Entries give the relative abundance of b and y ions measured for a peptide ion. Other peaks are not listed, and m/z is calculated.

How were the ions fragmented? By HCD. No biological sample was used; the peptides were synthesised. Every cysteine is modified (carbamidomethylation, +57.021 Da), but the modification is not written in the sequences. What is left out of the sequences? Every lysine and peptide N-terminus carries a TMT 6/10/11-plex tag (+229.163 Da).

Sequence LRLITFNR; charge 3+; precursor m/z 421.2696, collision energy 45
ion at 175.119, 100 "y1"; ion at 250.181, 83 "b2²⁺"; ion at 343.254, 61 "b1"; ion at 537.278, 59 "y4"; ion at 436.230, 31 "y3";
ion at 289.162, 22 "y2"; ion at 650.362, 22 "y5"; ion at 763.446, 16 "y6"; ion at 306.723, 14 "b3²⁺"; ion at 363.265, 9 "b4²⁺";
ion at 413.789, 6 "b5²⁺"; ion at 499.355, 6 "b2"; ion at 612.439, 3 "b3"; ion at 487.323, 2 "b6²⁺"; ion at 544.345, 2 "b7²⁺";
ion at 725.523, 2 "b4"

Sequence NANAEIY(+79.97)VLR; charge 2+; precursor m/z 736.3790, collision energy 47
ion at 175.119, 100 "y1"; ion at 729.373, 88 "b5"; ion at 344.213, 51 "b1"; ion at 529.293, 37 "b3"; ion at 600.330, 37 "b4";
ion at 415.250, 22 "b2"; ion at 842.457, 21 "b6"; ion at 288.203, 18 "y2"; ion at 743.385, 11 "y5"; ion at 943.465, 6 "y7";
ion at 630.301, 5 "y4"; ion at 1085.487, 4 "b7"; ion at 1128.545, 3 "y9"

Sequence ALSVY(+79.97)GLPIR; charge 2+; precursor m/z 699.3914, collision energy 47
ion at 175.119, 100 "y1"; ion at 301.207, 89 "b1"; ion at 501.323, 58 "b3"; ion at 385.256, 50 "y3"; ion at 414.291, 46 "b2";
ion at 600.392, 35 "b4"; ion at 900.443, 17 "b6"; ion at 843.422, 14 "b5"; ion at 555.361, 9 "y5"; ion at 498.340, 7 "y4";
ion at 288.203, 6 "y2"; ion at 984.491, 6 "y8"; ion at 798.391, 3 "y6"; ion at 1013.527, 3 "b7"; ion at 1097.575, 3 "y9";
ion at 897.459, 2 "y7"

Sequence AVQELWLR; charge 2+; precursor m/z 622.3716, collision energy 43
ion at 657.377, 100 "b4"; ion at 175.119, 87 "y1"; ion at 770.461, 48 "b5"; ion at 301.207, 41 "b1"; ion at 528.334, 37 "b3";
ion at 400.276, 34 "b2"; ion at 587.366, 25 "y4"; ion at 943.536, 12 "y7"; ion at 288.203, 11 "y2"; ion at 474.282, 11 "y3";
ion at 844.468, 6 "y6"; ion at 956.540, 6 "b6"; ion at 716.409, 5 "y5"

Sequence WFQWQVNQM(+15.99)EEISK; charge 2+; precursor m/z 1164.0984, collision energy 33
ion at 691.377, 100 "b3"; ion at 463.308, 90 "y2"; ion at 416.250, 84 "b1"; ion at 1005.514, 76 "b5"; ion at 563.318, 65 "b2";
ion at 1104.583, 61 "b6"; ion at 376.276, 60 "y1"; ion at 877.456, 54 "b4"; ion at 576.392, 48 "y3"; ion at 705.434, 31 "y4";
ion at 834.477, 27 "y5"; ion at 1218.626, 19 "b7"; ion at 1223.614, 19 "y8"; ion at 1346.684, 15 "b8"; ion at 1322.682, 11 "y9";
ion at 981.512, 8 "y6"; ion at 1450.741, 8 "y10"; ion at 1109.571, 6 "y7"; ion at 1636.820, 4 "y11"

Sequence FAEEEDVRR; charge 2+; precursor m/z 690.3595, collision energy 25
ion at 175.119, 100 "y1"; ion at 1205.600, 91 "b8"; ion at 950.430, 68 "b6"; ion at 430.288, 47 "y3"; ion at 835.404, 19 "b5";
ion at 545.315, 18 "y4"; ion at 603.304, 17 "b8²⁺"; ion at 577.318, 12 "b3"; ion at 706.361, 11 "b4"; ion at 674.358, 9 "y5";
ion at 803.401, 9 "y6"; ion at 377.239, 6 "b1"; ion at 1003.480, 6 "y8"; ion at 1049.499, 4 "b7"; ion at 448.276, 3 "b2";
ion at 932.443, 3 "y7"; ion at 331.220, 2 "y2"

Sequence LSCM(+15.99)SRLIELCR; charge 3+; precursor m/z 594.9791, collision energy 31
ion at 175.119, 100 "y1"; ion at 668.352, 100 "b9²⁺"; ion at 448.234, 67 "y3"; ion at 590.317, 67 "b3"; ion at 690.360, 67 "y5";
ion at 724.894, 67 "b10²⁺"; ion at 803.444, 67 "y6"; ion at 577.276, 33 "y4"; ion at 804.909, 33 "b11²⁺"

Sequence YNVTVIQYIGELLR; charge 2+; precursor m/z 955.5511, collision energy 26
ion at 606.345, 100 "b3"; ion at 1304.757, 89 "y11"; ion at 1104.641, 81 "y9"; ion at 806.461, 75 "b5"; ion at 919.545, 58 "b6";
ion at 393.234, 57 "b1"; ion at 1517.869, 54 "y13"; ion at 991.557, 51 "y8"; ion at 507.276, 49 "b2"; ion at 1047.604, 45 "b7";
ion at 175.119, 43 "y1"; ion at 1210.667, 41 "b8"; ion at 707.393, 38 "b4"; ion at 1323.751, 34 "b9"; ion at 1203.710, 32 "y10";
ion at 401.287, 31 "y3"; ion at 863.499, 29 "y7"; ion at 587.351, 28 "y5"; ion at 1403.826, 24 "y12"; ion at 1509.815, 24 "b11";
ion at 700.435, 20 "y6"

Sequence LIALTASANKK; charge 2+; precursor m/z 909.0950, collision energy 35
ion at 343.254, 100 "b1"; ion at 527.375, 74 "b3"; ion at 456.338, 70 "b2"; ion at 640.460, 40 "b4"; ion at 1177.730, 25 "y7";
ion at 1005.646, 24 "y5"; ion at 741.507, 23 "b5"; ion at 1076.683, 22 "y6"; ion at 1361.852, 22 "y9"; ion at 376.276, 20 "y1";
ion at 847.577, 16 "y3"; ion at 733.534, 15 "y2"; ion at 918.614, 13 "y4"; ion at 1290.815, 13 "y8"; ion at 737.971, 11 "y10²⁺";
ion at 812.544, 10 "b6"; ion at 1474.936, 10 "y10"; ion at 899.576, 9 "b7"; ion at 589.369, 6 "y7²⁺"; ion at 721.461, 6 "b10²⁺";
ion at 645.911, 5 "y8²⁺"; ion at 538.845, 4 "y6²⁺"; ion at 681.429, 4 "y9²⁺"; ion at 970.613, 4 "b8"; ion at 503.326, 3 "y5²⁺";
ion at 1441.914, 3 "b10"; ion at 1084.656, 2 "b9"

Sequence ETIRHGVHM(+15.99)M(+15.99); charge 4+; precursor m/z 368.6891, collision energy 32
ion at 511.801, 100 "b7²⁺"; ion at 462.267, 40 "b6²⁺"; ion at 365.226, 25 "b4²⁺"; ion at 460.260, 19 "b2"; ion at 580.330, 18 "b8²⁺";
ion at 289.506, 16 "b5³⁺"; ion at 359.213, 15 "b1"; ion at 166.053, 13 "y1"; ion at 433.756, 10 "b5²⁺"; ion at 387.223, 9 "b8³⁺";
ion at 573.345, 7 "b3"; ion at 729.446, 5 "b4"; ion at 313.089, 4 "y2"; ion at 450.148, 3 "y3"; ion at 308.514, 1 "b6³⁺";
ion at 341.536, 1 "b7³⁺"; ion at 606.237, 1 "y5"

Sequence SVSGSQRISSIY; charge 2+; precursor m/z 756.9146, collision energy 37
ion at 317.202, 100 "b1"; ion at 647.356, 69 "b5"; ion at 466.262, 62 "b7²⁺"; ion at 609.836, 62 "b10²⁺"; ion at 1097.559, 62 "y10";
ion at 416.271, 54 "b2"; ion at 560.324, 54 "b4"; ion at 775.415, 54 "b6"; ion at 503.303, 46 "b3"; ion at 666.378, 46 "b11²⁺";
ion at 1196.627, 46 "y11"; ion at 1010.527, 31 "y9"; ion at 182.081, 15 "y1"; ion at 295.165, 15 "y2"; ion at 566.320, 15 "b9²⁺";
ion at 738.414, 15 "y6"; ion at 866.473, 8 "y7"; ion at 953.505, 8 "y8"

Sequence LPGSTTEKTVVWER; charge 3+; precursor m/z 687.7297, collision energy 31
ion at 687.406, 100 "b9²⁺"; ion at 859.967, 60 "y13²⁺"; ion at 343.254, 22 "b1"; ion at 175.119, 9 "y1"; ion at 786.474, 9 "b11²⁺";
ion at 944.035, 9 "b13²⁺"; ion at 736.940, 5 "b10²⁺"; ion at 573.845, 4 "y7²⁺"; ion at 636.882, 2 "b8²⁺"; ion at 811.441, 2 "y12²⁺";
ion at 879.514, 2 "b12²⁺"; ion at 490.241, 1 "y3"; ion at 782.930, 1 "y11²⁺"; ion at 789.425, 1 "y6"; ion at 915.498, 1 "b7"

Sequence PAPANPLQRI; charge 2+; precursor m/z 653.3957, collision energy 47
ion at 680.393, 100 "b5"; ion at 398.260, 96 "b2"; ion at 566.350, 41 "b4"; ion at 626.398, 17 "y5"; ion at 908.531, 15 "y8";
ion at 288.203, 11 "y2"; ion at 416.262, 9 "y3"; ion at 495.313, 9 "b3"; ion at 327.223, 8 "b1"; ion at 777.446, 6 "b6";
ion at 979.568, 5 "y9"; ion at 132.102, 3 "y1"; ion at 740.441, 3 "y6"; ion at 811.478, 3 "y7"; ion at 890.530, 3 "b7";
ion at 529.346, 2 "y4"